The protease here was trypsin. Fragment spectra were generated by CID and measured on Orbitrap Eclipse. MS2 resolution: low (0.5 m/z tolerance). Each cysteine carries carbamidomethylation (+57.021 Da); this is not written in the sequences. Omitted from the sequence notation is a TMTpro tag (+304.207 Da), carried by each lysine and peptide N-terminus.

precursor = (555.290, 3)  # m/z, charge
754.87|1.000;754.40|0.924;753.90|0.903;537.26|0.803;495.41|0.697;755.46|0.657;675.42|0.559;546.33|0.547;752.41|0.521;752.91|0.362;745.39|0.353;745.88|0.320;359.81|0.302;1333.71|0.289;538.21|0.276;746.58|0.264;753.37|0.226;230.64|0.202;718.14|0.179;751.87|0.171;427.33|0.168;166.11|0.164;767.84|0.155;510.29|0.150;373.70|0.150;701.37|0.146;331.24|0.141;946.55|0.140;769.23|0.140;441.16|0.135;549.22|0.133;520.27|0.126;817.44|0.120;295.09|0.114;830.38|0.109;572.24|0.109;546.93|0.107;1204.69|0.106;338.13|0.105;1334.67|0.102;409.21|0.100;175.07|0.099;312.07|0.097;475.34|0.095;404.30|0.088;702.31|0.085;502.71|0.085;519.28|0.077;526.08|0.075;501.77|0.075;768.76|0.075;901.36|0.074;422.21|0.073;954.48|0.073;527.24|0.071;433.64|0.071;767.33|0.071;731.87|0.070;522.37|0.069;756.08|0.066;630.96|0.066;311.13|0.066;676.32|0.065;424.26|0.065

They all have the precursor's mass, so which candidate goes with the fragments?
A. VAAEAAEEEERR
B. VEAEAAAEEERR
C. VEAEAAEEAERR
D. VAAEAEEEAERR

Answer: A

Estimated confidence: 99%
Interpreted peaks: 166.11 = y2(2+), 175.07 = y1, 230.64 = y3(2+), 295.09 = y4(2+), 331.24 = y2, 359.81 = y5(2+), 373.70 = y9(3+) or b5(2+), 404.30 = b1, 409.21 = b6(2+), 424.26 = y6(2+), 475.34 = b2, 495.41 = y8(2+), 546.33 = b3, 572.24 = y4-NH3, 630.96 = y11(2+), 675.42 = b4, 676.32 = b4 13C, 701.37 = y5-NH3, 702.31 = y5-NH3 13C, 718.14 = y5, 745.39 = b11(2+), 817.44 = b6, 830.38 = y6-NH3, 901.36 = y7-NH3, 946.55 = b7, 1204.69 = b9, 1333.71 = b10, 1334.67 = b10 13C